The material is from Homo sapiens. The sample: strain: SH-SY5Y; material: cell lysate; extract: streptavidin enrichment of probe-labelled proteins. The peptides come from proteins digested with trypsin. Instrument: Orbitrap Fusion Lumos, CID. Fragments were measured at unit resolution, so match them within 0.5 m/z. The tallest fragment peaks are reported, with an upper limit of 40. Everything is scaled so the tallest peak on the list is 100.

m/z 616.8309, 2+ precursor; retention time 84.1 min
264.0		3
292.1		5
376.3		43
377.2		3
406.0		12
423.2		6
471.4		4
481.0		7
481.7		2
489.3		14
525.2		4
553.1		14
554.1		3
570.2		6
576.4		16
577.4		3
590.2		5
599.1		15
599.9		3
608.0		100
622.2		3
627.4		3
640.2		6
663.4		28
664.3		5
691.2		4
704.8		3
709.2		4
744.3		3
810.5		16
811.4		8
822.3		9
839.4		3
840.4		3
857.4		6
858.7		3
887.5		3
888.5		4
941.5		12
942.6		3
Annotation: p-H2O^2 608.0, y1 376.3, y4 663.4, y3 576.4, y5 810.5, y2 489.3, y7^2 or b4-NH3 553.1, y5^2 or b3-NH3 406.0, y6 941.5, y5 isotope 811.4, b7 857.4, b5-NH3 640.2, b3 423.2, b4 570.2, y4 isotope 664.3, b2 292.1, y1 isotope 377.2, b7-H2O 839.4, b6 744.3, a2 264.0, y6 isotope 942.6, y3 isotope 577.4
Best hit: QYMFSSLK(tmt) [firm]
Mods: a TMT 6/10/11-plex tag on K8
Molecular formula: C54[13C]4H90N11[15N]O15S
Calculated mass: 1231.6474 Da
Intensity explained: 80%
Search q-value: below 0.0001
Protein match: X-ray repair cross-complementing protein 5 (XRCC5, P13010)
Protein positions: 432-439
Order not shown by the fragments: Q1-Y2